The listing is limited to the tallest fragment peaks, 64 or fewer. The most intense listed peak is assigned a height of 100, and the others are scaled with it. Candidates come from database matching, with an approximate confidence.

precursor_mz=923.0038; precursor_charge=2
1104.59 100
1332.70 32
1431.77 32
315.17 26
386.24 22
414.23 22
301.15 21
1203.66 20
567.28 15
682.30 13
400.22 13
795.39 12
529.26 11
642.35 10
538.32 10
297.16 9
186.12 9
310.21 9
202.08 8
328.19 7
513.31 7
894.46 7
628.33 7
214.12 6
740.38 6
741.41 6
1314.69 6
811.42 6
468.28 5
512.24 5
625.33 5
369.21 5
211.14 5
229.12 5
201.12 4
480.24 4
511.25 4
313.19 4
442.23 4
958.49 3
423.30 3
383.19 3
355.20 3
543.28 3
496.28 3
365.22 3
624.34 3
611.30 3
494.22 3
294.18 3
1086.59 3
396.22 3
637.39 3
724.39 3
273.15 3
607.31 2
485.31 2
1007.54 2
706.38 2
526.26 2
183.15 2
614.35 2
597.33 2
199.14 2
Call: ISNVVEVPLVIDSDAFK, 99%
Molecular formula: C84H137N19O27; Monoisotopic mass: 1843.9931 Da; Precursor mass error: -0.0 ppm; Cleavages seen: 13 of 16; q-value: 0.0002
Annotation: internal PL-28 at 183.15, internal NV-28 at 186.12, internal VV at 199.14, b(2) at 201.12, internal SN at 202.08, internal PL at 211.14, internal NV at 214.12, internal VE at 229.12, y(2) at 294.18, b(3)-18 at 297.16, internal SNV at 301.15, internal VPL at 310.21, internal NVV at 313.19, b(3) at 315.17, internal VVE at 328.19, a(4) at 386.24, b(4)-18 at 396.22, internal SNVV at 400.22, b(4) at 414.23, internal PLVI at 423.30, internal NVVE at 442.23, y(4) at 480.24, a(5) at 485.31, b(5)-17 at 496.28, b(5) at 513.31, internal PLVID at 538.32, y(5) at 567.28, a(6) at 614.35, b(6)-18 at 624.34, b(6)-17 at 625.33, b(6) at 642.35, y(6) at 682.30, b(7)-17 at 724.39, y(7) at 795.39, y(8) at 894.46, y(9) at 1007.54, y(10)-18 at 1086.59, y(10) at 1104.59, y(11) at 1203.66, y(12)-18 at 1314.69, y(12) at 1332.70, y(13) at 1431.77

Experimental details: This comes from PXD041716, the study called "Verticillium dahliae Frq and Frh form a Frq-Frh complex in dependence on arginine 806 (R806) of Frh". Sample: Verticillium dahliae JR2. Sample details: strain: JR2; material: mycelium; medium: simulated xylem medium; time: 2 days; extract: GFP pull-down eluate. Digestion enzyme: trypsin. Source instrument: Q Exactive HF. The software merged each recognised isotope cluster into one peak at charge 1.